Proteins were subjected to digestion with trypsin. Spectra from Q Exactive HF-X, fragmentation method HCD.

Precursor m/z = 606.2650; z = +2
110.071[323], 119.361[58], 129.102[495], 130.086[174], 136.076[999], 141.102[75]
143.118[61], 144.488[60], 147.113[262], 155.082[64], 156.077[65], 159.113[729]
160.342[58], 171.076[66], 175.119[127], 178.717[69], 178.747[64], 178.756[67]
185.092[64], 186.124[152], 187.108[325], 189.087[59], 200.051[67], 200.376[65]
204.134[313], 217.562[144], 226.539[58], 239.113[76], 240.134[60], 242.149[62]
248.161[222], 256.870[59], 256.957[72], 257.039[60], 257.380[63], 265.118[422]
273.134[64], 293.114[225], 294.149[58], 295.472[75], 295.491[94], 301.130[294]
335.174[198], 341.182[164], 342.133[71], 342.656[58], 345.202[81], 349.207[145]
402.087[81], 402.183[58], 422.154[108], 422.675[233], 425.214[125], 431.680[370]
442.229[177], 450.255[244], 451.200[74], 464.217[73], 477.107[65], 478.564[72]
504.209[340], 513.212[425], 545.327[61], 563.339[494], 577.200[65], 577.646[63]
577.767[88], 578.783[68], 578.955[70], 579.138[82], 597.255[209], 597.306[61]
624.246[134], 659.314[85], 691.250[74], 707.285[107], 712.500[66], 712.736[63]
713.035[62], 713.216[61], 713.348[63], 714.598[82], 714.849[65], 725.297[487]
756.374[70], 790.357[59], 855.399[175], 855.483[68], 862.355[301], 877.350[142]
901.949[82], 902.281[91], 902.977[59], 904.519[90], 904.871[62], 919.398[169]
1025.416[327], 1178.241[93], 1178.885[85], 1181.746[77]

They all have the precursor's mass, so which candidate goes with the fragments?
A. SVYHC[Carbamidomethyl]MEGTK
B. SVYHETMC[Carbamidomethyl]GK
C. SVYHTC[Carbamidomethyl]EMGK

Select C (SVYHTC[Carbamidomethyl]EMGK). Matched b and y ions stand at 8 for A, 8 for B and 12 for C.

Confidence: high
Marked peaks: 147.113: y1 +K, 204.134: y2 +G, 335.174: y3 +M, 464.217: y4 +E, 624.246: y5 +C[Carbamidomethyl], 725.297: y6 +T, 862.355: y7 +H, 431.680: y7++, 1025.416: y8 +Y, 513.212: y8++, 187.108: b2 +SV, 877.350: b7, 129.102: y1-H2O, 130.086: y1-NH3, 186.124: y2-H2O, 707.285: y6-H2O, 422.675: y7-H2O++, 504.209: y8-H2O++, 159.113: a2, 597.255: parent-H2O++, 239.113: int HT, 273.134: int YH-CO, 301.130: int YH, 110.071: imm H, 136.076: imm Y